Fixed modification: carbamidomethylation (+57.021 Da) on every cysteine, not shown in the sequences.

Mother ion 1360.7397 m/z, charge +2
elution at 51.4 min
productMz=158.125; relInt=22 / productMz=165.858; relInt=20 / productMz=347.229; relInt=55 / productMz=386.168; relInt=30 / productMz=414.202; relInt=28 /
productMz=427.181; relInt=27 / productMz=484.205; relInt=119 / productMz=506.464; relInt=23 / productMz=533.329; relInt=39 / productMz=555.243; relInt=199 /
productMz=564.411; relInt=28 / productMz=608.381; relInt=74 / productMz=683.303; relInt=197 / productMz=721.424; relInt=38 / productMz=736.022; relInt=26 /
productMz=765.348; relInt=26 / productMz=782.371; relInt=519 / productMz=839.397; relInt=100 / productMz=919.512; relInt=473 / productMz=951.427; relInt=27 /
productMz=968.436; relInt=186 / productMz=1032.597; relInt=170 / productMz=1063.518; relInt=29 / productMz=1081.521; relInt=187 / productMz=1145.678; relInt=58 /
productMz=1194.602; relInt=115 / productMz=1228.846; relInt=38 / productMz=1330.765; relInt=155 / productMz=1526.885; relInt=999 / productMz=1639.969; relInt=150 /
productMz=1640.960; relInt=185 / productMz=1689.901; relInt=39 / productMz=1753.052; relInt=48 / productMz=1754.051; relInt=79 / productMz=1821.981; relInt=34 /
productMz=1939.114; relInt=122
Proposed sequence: IN(-nh3)SEGAQVGELLPVGQILPTSTSVSLK [70%]
Marked peaks:
1526.885	y15
782.371	b8
919.512	y9
555.243	b6
683.303	b7
1081.521	b11
968.436	b10
1640.960	y16 isotope
1032.597	y10
1330.765	y13
1639.969	y16
1939.114	y19
484.205	b5
1194.602	b12
839.397	b9
1754.051	y17 isotope
608.381	PVGQIL internal
1145.678	y11
347.229	y3
1753.052	y17
533.329	y5
386.168	EGAQ internal
1063.518	b11-H2O
414.202	QVGE internal
427.181	b4
765.348	b8-NH3

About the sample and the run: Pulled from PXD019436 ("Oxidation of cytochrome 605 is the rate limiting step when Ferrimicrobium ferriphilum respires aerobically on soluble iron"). Source species: Ferrimicrobium acidiphilum DSM 19497. Cleavage enzyme: trypsin. For these measurements the instrument was Orbitrap Fusion and fragmentation was done by HCD.